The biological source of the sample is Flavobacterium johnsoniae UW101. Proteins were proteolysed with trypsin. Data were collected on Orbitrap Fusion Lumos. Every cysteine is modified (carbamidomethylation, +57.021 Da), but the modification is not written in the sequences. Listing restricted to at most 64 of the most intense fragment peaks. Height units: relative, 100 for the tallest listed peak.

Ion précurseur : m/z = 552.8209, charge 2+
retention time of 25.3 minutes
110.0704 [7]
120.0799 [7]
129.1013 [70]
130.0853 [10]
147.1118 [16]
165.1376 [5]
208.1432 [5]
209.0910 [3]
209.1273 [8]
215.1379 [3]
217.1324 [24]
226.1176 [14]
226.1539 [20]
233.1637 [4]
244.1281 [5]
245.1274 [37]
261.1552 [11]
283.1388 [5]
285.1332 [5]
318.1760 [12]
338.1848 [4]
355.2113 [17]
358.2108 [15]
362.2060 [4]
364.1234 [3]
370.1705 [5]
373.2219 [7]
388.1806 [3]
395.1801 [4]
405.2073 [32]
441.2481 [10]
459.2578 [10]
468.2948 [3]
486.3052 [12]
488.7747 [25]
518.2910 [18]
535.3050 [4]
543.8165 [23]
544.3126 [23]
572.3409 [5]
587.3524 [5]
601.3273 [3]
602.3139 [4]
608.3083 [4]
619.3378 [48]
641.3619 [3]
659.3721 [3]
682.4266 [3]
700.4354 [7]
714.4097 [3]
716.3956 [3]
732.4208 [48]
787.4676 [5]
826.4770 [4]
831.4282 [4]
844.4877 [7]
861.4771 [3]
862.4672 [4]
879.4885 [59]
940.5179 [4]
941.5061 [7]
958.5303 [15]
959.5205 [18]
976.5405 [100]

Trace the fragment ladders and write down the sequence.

Precursor m/z 552.8209, charge 2+, neutral mass 1103.627 Da.

With water plus a proton (19.018) as the starting point, the y ladder from the C-terminus reads:
y1 147.1118: +128.0940 = K
y2 261.1552: +114.0434 = N
y3 318.1760: +57.0208 = G
y4 405.2073: +87.0313 = S
y5 518.2910: +113.0837 = L/I
y6 619.3378: +101.0468 = T
y7 732.4208: +113.0830 = L/I
y8 879.4885: +147.0677 = F
y9 976.5405: +97.0520 = P
From the final y ion to the full peptide (MH+): 128.09 = K

b fragments, read from the N-terminus, starting with one proton (1.007):
b2 226.1539: +225.1466 = a gap that may be K + P (this step gives no order)
b3 373.2219: +147.0680 = F
b4 486.3052: +113.0833 = L/I
b5 587.3524: +101.0472 = T
b6 700.4354: +113.0830 = L/I
b7 787.4676: +87.0322 = S
b8 844.4877: +57.0201 = G
b9 958.5303: +114.0426 = N
Gap between the last b ion and the whole peptide (MH+, less water): 128.09 = K

Matched peptide: KPFITLSGNK. Calculated mass: 1103.634 Da. The ladders do not distinguish L from I.

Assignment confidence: 99%
Annotated peaks: y1 147.1118; y2 261.1552; y3 318.1760; y4 405.2073; y5 518.2910; y6 619.3378; y7 732.4208; y8 879.4885; y9 976.5405; y9++ 488.7747; b2 226.1539; b3 373.2219; b4 486.3052; b5 587.3524; b6 700.4354; b7 787.4676; b8 844.4877; b9 958.5303; y1-H2O 129.1013; y1-NH3 130.0853; y2-NH3 244.1281; y4-NH3 388.1806; y6-H2O 601.3273; y6-NH3 602.3139; y7-H2O 714.4097; y8-H2O 861.4771; y8-NH3 862.4672; y9-NH3 959.5205; b2-H2O 208.1432; b2-NH3 209.1273; b3-H2O 355.2113; b4-H2O 468.2948; b6-H2O 682.4266; b8-H2O 826.4770; b9-H2O 940.5179; b9-NH3 941.5061; p-H2O++ 543.8165; p-NH3++ 544.3126; int(IT) 215.1379; int(PF-CO) 217.1324; int(PF) 245.1274; int(PFI) 358.2108; int(FIT) 362.2060; int(PFIT) 459.2578; int(PFITL) 572.3409; int(PFITLS) 659.3721; imm(F) 120.0799